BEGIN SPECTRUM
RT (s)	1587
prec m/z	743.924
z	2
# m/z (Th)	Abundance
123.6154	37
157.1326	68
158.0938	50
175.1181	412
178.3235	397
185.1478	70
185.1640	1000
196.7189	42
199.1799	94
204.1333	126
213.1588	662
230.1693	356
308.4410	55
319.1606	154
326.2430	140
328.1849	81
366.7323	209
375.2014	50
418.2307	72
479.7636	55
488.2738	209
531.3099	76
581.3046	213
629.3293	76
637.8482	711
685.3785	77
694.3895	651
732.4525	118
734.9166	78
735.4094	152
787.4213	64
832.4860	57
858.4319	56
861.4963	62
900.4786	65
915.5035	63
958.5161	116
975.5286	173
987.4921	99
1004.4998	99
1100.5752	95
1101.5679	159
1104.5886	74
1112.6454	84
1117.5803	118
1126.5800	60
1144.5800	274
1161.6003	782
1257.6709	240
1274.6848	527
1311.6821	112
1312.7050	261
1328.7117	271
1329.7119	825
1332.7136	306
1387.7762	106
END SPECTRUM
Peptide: VLIGENEK(+229.16)AER (confidence 99%)
Mods: a TMT 6/10/11-plex tag on K8
Chemical formula: C61[13C]4H112N17[15N]O21
Theoretical neutral mass: 1485.8354 Da
Intensity explained: 64%
Backbone bonds with an ion: 9 of 10
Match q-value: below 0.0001
Protein: Double-stranded RNA-specific adenosine deaminase (ADAR, P55265)
Protein positions: 791-801
Observed mass: 1485.833 Da
Residues whose order the peaks leave open: A9-E10
Interpreted peaks: 175.1181 = y1; 375.2014 = y3; 732.4525 = y4; 861.4963 = y5; 975.5286 = y6; 488.2738 = y6++; 1104.5886 = y7; 1161.6003 = y8; 581.3046 = y8++; 1274.6848 = y9; 637.8482 = y9++; 1387.7762 = y10; 694.3895 = y10++; 213.1588 = b2; 326.2430 = b3; 1112.6454 = b8; 158.0938 = y1-NH3; 958.5161 = y6-NH3; 479.7636 = y6-NH3++; 1144.5800 = y8-NH3; 1257.6709 = y9-NH3; 629.3293 = y9-NH3++; 685.3785 = y10-H2O++; 185.1640 = a2; 734.9166 = p-H2O++; 735.4094 = p-NH3++; 230.1693 = cleaved tag

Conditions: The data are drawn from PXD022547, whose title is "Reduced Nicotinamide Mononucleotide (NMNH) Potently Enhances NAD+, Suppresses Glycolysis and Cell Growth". Biological source: Homo sapiens. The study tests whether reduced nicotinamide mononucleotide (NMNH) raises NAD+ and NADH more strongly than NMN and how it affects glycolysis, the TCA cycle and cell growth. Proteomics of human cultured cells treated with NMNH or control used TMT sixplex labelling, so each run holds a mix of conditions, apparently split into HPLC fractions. Experimental condition: material: cultured cells. Enzyme used for proteolysis: trypsin. MS2 spectra: HCD, acquired on Orbitrap Fusion Lumos.